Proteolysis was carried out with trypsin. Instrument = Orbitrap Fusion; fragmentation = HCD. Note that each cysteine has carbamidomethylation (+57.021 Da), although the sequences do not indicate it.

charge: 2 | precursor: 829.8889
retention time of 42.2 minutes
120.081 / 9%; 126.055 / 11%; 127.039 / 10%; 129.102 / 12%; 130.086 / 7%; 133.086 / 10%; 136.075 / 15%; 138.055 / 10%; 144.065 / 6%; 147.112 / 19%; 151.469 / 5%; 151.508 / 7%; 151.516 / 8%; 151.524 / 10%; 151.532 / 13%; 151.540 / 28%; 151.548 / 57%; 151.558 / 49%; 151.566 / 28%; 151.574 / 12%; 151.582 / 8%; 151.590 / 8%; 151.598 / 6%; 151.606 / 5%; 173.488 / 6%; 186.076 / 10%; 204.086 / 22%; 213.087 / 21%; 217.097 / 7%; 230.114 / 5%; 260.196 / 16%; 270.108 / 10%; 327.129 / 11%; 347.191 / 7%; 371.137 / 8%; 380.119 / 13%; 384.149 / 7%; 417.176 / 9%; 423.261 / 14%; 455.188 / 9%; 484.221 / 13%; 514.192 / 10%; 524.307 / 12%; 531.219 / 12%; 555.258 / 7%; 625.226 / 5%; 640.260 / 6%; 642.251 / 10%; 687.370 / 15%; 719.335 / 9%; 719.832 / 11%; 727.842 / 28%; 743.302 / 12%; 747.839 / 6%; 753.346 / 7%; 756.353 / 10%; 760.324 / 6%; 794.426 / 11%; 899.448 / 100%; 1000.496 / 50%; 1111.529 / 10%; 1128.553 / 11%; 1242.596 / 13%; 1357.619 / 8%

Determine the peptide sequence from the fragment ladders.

Precursor neutral mass is 1657.763 Da (m/z 829.8889, charge state 2+).

Reading the y ions from the C-terminus, with water plus a proton (19.018) as the start:
y1 147.112: +128.094 = K
y2 260.196: +113.084 = L/I
y3 423.261: +163.065 = Y
y4 524.307: +101.046 = T
y5 687.370: +163.063 = Y
y7 899.448: +212.078 = maybe D + P; order not shown
y8 1000.496: +101.048 = T
y9 1128.553: +128.057 = Q
y10 1242.596: +114.043 = N
y11 1357.619: +115.023 = D
Gap from the last y ion to MH+: 301.15 = a gap, not read here

b series, N-terminal residue first, counted from a proton (1.007):
b(n) 417.176: +416.169 = a gap, not read here
b(n) 531.219: +114.043 = N
b(n) 760.324: +229.105 = maybe Q + T; order not shown

From these steps alone: {301.15}DNQT{212.078}YTYLK. Each L may be isoleucine.

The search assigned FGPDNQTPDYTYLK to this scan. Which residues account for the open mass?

FGP accounts for the 301.15 gap (calc. 301.143).
PD accounts for the 212.078 gap (calc. 212.080).
Total: 1657.762 Da calculated, 1657.763 Da from the precursor.

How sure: almost certain, 99%
Identified fragments: 899.448 y7 | 1000.496 y8 | 727.842 y12++ | 213.087 int PD | 147.112 y1 | 260.196 y2 | 136.075 imm Y | 687.370 y5 | 423.261 y3 | 1242.596 y10 | 743.302 b7-NH3 | 524.307 y4 | 129.102 y1-H2O | 531.219 b5 | 719.832 y12-NH3++ iso1 | 327.129 int PDN | 1128.553 y9 | 514.192 b5-NH3 | 642.251 b6-NH3 | 1111.529 y9-NH3 | 756.353 y13++ | 270.108 int GPD | 455.188 int PDNQ | 417.176 b4 | 719.335 y12-NH3++ | 120.081 imm F | 1357.619 y11 | 753.346 int PDYTYL | 130.086 y1-NH3 | 384.149 int GPDN | 640.260 int PDYTY | 747.839 y13-NH3++ | 760.324 b7 | 230.114 int QT